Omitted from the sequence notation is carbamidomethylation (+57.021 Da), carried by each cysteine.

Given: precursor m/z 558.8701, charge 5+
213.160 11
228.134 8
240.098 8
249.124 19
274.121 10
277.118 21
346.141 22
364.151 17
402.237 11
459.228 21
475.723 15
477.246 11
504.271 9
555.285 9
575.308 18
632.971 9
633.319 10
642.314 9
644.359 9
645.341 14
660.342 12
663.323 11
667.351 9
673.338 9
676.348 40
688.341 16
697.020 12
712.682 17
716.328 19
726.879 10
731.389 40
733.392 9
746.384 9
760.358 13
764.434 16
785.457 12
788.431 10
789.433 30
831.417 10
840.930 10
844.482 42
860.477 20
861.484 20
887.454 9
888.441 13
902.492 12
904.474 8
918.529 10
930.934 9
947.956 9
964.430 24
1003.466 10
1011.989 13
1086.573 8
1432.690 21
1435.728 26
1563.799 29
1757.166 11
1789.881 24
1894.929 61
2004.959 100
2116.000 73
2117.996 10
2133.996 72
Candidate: FESLYQQSEDKFDEQKKQEQQK
Est. probability: 90%
Molecular formula: C121H184N32O44; Calculated mass: 2789.3144 Da; Intensity explained: 40%; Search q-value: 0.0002; Protein: Protein-lysine N-methyltransferase EFM5 (EFM5, Q5A653); Species: Candida albicans; Precursor neutral mass: 2789.314 Da
Marked peaks: 249.124 a2, 277.118 b2, 346.141 b3-H2O, 364.151 b3, 459.228 b4-H2O, 642.314 y5-H2O, 660.342 y5, 788.431 y6, 831.417 y13-NH3²⁺, 947.956 y15²⁺, 1003.466 y16-NH3²⁺, 1011.989 y16²⁺, 1435.728 y11, 1563.799 y12, 1789.881 y14-H2O, 1894.929 y15, 2004.959 y16-H2O, 2133.996 y17-NH3

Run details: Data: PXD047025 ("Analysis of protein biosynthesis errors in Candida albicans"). The analysed material came from Candida albicans. Experimental condition: strain: T0; genotype: wild type; material: cells; medium: YPD; time: exponential phase (OD 1.0-1.5). Digestion of the proteins employed trypsin. Run on Q Exactive.